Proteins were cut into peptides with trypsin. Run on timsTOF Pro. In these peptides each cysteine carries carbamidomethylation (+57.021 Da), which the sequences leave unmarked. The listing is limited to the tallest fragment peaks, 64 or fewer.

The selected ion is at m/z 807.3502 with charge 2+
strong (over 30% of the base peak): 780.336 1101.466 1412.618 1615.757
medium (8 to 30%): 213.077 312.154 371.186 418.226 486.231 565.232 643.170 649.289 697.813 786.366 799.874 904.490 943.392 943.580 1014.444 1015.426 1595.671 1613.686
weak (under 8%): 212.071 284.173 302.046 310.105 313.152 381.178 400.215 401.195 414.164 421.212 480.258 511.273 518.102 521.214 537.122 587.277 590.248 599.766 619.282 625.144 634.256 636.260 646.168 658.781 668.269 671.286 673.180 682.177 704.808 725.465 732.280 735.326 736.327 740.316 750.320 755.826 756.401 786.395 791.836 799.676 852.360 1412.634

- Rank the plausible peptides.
  NSPDVSAYMYSDHK
ID confidence: 0.99

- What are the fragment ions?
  [(284.173, "y2"), (486.231, "y4"), (649.289, "y5"), (780.336, "y6"), (943.392, "y7"), (1014.444, "y8"), (1101.466, "y9"), (1412.618, "y12"), (750.320, "y13(2+)"), (414.164, "b4"), (671.286, "b7"), (697.813, "y12-18(2+)"), (1613.686, "precursor"), (312.154, "PDV internal")]